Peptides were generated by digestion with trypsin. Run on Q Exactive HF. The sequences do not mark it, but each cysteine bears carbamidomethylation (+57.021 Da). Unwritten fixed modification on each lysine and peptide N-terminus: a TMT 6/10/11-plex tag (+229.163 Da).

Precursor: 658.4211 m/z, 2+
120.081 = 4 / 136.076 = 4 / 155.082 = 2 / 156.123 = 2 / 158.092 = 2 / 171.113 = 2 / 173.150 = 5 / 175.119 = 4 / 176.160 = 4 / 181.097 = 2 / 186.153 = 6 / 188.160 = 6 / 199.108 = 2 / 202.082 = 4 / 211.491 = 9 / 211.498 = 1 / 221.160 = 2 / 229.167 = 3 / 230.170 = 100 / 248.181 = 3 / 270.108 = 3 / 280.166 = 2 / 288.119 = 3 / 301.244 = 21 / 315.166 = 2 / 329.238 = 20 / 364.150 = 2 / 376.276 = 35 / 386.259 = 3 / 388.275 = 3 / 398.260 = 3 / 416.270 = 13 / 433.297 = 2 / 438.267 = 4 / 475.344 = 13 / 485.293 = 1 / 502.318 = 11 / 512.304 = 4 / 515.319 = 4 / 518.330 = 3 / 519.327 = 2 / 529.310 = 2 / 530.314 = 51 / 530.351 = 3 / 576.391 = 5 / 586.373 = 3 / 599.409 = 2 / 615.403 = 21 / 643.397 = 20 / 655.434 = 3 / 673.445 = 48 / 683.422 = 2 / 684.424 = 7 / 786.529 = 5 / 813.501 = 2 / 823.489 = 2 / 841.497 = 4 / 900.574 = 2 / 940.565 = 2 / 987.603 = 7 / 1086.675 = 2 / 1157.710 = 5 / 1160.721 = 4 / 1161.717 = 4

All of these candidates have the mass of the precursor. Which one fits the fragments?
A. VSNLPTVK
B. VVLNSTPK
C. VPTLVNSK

A: VSNLPTVK. Tally of matched b and y ions: 13 for A, 5 for B and 4 for C.

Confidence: very high
Ions assigned: 171.113 = internal PT-CO | 181.097 = internal PT-H2O | 199.108 = internal PT | 202.082 = internal SN | 230.170 = tag ion | 301.244 = a(1) | 315.166 = internal SNL | 329.238 = b(1) | 376.276 = y(1) | 388.275 = a(2) | 398.260 = b(2)-H2O | 416.270 = b(2) | 475.344 = y(2) | 502.318 = a(3) | 512.304 = b(3)-H2O | 530.314 = b(3) | 576.391 = y(3) | 615.403 = a(4) | 643.397 = b(4) | 655.434 = y(4)-H2O | 673.445 = y(4) | 786.529 = y(5) | 813.501 = a(6) | 823.489 = b(6)-H2O | 841.497 = b(6) | 900.574 = y(6) | 940.565 = b(7) | 987.603 = y(7)